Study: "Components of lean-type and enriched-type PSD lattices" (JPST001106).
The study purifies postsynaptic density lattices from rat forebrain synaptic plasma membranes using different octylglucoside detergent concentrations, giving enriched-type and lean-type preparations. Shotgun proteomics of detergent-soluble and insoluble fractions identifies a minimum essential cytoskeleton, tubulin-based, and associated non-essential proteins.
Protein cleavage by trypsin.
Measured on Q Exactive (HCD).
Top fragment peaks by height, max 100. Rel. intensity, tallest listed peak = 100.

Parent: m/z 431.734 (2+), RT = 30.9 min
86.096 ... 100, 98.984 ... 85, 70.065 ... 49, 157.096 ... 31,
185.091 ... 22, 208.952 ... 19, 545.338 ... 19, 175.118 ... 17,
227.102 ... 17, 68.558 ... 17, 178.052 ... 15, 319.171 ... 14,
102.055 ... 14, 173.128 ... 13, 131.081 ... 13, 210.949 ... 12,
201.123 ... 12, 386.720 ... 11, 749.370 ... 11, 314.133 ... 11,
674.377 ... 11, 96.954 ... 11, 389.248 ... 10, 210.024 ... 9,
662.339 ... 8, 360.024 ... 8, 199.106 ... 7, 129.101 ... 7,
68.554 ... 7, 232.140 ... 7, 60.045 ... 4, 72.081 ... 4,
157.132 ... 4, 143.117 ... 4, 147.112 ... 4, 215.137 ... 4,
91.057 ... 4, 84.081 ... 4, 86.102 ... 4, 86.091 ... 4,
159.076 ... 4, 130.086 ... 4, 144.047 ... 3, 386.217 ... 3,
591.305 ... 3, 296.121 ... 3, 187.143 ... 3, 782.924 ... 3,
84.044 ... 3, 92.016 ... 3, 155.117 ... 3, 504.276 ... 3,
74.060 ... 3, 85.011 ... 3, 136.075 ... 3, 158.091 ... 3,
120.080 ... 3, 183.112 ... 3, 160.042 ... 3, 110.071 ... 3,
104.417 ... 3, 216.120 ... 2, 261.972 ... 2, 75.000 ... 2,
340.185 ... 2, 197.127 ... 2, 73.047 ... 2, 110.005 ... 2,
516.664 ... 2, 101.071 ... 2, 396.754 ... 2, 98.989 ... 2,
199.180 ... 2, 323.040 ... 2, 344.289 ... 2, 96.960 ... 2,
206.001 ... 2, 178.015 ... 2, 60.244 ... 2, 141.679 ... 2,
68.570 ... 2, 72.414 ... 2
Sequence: LSASDTLR (0.99)
Chemical formula: C35H63N11O14
Matched intensity: 26%
Neutral mass: 861.453 Da
Residues whose order the peaks leave open: T6-L7
What each peak is: 86.096 [imm(L/I)], 175.118 [y1+], 173.128 [a2+], 201.123 [b2+], 749.370 [y7+], 389.248 [y3+], 662.339 [y6+], 60.045 [imm(S)], 591.305 [y5+], 504.276 [y4+], 74.060 [imm(T)], 158.091 [y1-NH3+], 183.112 [b2-H2O+]